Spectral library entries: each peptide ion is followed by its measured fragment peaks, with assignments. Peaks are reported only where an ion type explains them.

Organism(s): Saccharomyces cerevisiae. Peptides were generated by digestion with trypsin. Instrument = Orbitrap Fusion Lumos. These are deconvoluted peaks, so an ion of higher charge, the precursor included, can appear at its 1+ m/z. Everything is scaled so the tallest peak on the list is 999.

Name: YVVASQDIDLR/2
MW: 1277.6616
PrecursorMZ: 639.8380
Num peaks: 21
201.124 28 int(DI-CO)
216.098 35 int(SQ)
229.118 25 int(DI)
235.144 719 a2
258.145 42 int(VAS)
263.139 513 b2
288.204 349 y2
362.209 87 b3
403.231 37 y3
423.720 29 y7 2+
516.315 121 y4
631.342 118 y5
742.377 29 y6-NH3
759.400 95 y6
846.433 542 y7
899.459 26 y8-H2O
917.471 870 y8
998.529 34 y9-H2O
999.516 25 y9-NH3
1016.539 999 y9
1115.601 62 y10
Estimated confidence: 99%

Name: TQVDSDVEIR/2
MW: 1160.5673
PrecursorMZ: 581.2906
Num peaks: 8
230.113 384 b2
288.203 64 y2
516.314 44 y4
718.374 143 y6
833.401 389 y7
932.470 999 y8
1042.518 57 y9-H2O
1043.501 59 y9-NH3
Estimated confidence: 99%